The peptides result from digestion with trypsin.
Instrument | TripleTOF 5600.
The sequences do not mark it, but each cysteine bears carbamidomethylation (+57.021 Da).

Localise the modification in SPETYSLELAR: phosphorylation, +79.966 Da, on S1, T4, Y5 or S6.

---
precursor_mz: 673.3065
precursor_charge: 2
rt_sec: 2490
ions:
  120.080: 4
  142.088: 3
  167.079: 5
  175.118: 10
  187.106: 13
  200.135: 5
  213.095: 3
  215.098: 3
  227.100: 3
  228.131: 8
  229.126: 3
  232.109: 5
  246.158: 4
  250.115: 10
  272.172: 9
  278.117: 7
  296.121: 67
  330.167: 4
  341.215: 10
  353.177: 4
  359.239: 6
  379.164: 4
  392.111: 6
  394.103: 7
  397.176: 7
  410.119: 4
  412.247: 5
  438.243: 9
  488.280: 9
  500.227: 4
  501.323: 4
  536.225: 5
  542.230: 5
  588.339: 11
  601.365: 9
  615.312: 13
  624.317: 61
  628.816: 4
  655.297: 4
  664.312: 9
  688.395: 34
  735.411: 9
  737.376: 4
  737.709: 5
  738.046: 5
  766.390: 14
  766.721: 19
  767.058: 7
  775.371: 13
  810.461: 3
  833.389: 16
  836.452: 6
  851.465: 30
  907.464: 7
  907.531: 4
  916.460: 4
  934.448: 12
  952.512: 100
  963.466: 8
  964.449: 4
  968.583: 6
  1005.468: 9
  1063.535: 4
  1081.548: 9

Placement on S1 fits b(3) at 394.103, y(8) at 952.512 and y(9) at 1081.548; placement on T4 does not. ion(s): y(7) at 851.465, y(8) at 952.512 and y(9) at 1081.548 | fits: S1 | does not fit: Y5. Judged by y(6) at 688.395, y(7) at 851.465 and y(8) at 952.512, the fit is to S1 and not to S6. Site assignment: S1 (S[+79.9663]PETYSLELAR).

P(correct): 99%
Ions assigned:
b(2)-98 167.079
y(1) 175.118
internal PE 227.100
y(2)-17 229.126
y(2) 246.158
b(3)-98 296.121
internal SLE 330.167
y(3) 359.239
b(3) 394.103
b(4)-98 397.176
y(4) 488.280
y(5) 601.365
precursor-98^2 624.317
precursor-18^2 664.312
y(6) 688.395
y(7) 851.465
y(8) 952.512
y(9)-18 1063.535
y(9) 1081.548